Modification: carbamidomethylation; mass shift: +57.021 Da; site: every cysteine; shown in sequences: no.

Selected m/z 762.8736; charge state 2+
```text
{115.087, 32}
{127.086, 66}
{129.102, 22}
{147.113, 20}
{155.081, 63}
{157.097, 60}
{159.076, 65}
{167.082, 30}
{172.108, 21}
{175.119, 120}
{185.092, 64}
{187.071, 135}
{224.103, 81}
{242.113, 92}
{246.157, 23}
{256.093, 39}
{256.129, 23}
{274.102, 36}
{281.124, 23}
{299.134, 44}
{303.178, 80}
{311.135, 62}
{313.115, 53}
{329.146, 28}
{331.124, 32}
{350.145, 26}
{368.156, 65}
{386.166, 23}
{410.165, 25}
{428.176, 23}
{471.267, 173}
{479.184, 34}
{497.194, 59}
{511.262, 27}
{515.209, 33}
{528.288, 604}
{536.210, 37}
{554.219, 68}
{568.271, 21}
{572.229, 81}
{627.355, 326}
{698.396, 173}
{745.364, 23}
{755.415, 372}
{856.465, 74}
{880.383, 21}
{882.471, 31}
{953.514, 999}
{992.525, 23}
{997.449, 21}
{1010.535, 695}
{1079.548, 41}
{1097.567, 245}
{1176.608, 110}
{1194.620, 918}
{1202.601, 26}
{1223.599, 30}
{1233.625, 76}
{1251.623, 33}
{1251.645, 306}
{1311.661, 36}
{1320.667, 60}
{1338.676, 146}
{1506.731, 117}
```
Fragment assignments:
175.119 → y(1) +R
246.157 → y(2) +A
303.178 → y(3) +G
471.267 → y(5) +PA
528.288 → y(6) +G
627.355 → y(7) +V
698.396 → y(8) +A
755.415 → y(9) +G
856.465 → y(10) +T
953.514 → y(11) +P
1010.535 → y(12) +G
1097.567 → y(13) +S
1194.620 → y(14) +P
1251.645 → y(15) +G
1338.676 → y(16) +S
187.071 → b(2) +GE
274.102 → b(3) +S
331.124 → b(4) +G
428.176 → b(5) +P
515.209 → b(6) +S
572.229 → b(7) +G
997.449 → b(12)
511.262 → y(6)-NH3
992.525 → y(12)-H2O
1079.548 → y(13)-H2O
1176.608 → y(14)-H2O
1233.625 → y(15)-H2O
1320.667 → y(16)-H2O
256.093 → b(3)-H2O
313.115 → b(4)-H2O
410.165 → b(5)-H2O
497.194 → b(6)-H2O
554.219 → b(7)-H2O
880.383 → b(11)-H2O
159.076 → a(2)
127.086 → internal GP-CO
129.102 → internal VG-CO
155.081 → internal GP
157.097 → internal VG
167.082 → internal PS-H2O
185.092 → internal PS
224.103 → internal SGP-H2O
242.113 → internal SGP
256.129 → internal GPT
299.134 → internal GPSG
329.146 → internal SGPS
Best candidate: GESGPSGPTGAVGPAGAR
Est. probability: 99%
Monoisotopic mass: 1523.7328 Da | Matched intensity: 91% | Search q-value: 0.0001 | Protein: Collagen alpha-2(I) chain isoform X1 (col1a2, Q6IQX2)

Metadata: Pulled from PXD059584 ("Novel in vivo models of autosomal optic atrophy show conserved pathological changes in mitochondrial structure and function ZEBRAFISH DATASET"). Taxon: Danio rerio. Experimental condition: material: larval heads. The protease here was trypsin. These spectra were measured on Q Exactive. Note that fragments of known charge are reported as if singly charged.